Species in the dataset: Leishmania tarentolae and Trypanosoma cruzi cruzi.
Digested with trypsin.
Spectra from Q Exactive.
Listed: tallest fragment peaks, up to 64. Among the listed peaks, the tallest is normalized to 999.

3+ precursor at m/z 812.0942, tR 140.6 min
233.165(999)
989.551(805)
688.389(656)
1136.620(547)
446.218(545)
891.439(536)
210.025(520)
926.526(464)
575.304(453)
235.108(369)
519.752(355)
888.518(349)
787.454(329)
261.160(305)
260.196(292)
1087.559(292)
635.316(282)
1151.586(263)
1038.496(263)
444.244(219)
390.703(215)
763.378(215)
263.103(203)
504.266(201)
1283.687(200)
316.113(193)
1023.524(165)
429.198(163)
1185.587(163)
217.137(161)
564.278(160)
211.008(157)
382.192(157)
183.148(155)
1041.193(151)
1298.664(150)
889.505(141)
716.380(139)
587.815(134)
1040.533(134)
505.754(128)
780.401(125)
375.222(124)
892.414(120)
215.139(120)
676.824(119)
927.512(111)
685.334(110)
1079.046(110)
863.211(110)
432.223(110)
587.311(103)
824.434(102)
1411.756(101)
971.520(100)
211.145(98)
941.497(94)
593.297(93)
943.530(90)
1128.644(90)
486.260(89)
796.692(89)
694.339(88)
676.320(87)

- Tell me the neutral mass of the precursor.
  2433.261 Da, the result of (m/z minus 1.00728) times 3.

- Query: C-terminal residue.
  K = lysine.

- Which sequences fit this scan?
  FLPLSHEAQQFFTTVLAEDLK
Match confidence: 0.99

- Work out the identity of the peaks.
  * 260.20 = y2
* 375.22 = y3
* 504.27 = y4
* 575.30 = y5
* 688.39 = y6
* 787.45 = y7
* 989.55 = y9
* 1136.62 = y10
* 1283.69 = y11
* 1411.76 = y12
* 1087.56 = y19^2+
* 261.16 = b2
* 824.43 = b7
* 1023.52 = b9
* 1151.59 = b10
* 1298.66 = b11
* 486.26 = y4-H2O
* 1079.05 = b19-H2O^2+
* 233.17 = a2
* 183.15 = int. LP-CO
* 211.15 = int. LP
* 316.11 = int. AED
* 429.20 = int. LAED
* 564.28 = int. PLSHE
* 635.32 = int. PLSHEA

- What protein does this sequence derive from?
  Uncharacterized protein (C4B63_49g115, A0A2V2V516, Trypanosoma cruzi), residues 260 to 280 (not unique: other genes encoding it, 2).

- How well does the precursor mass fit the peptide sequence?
  The deviation from the calculated m/z of 812.0933 is +1.1 ppm.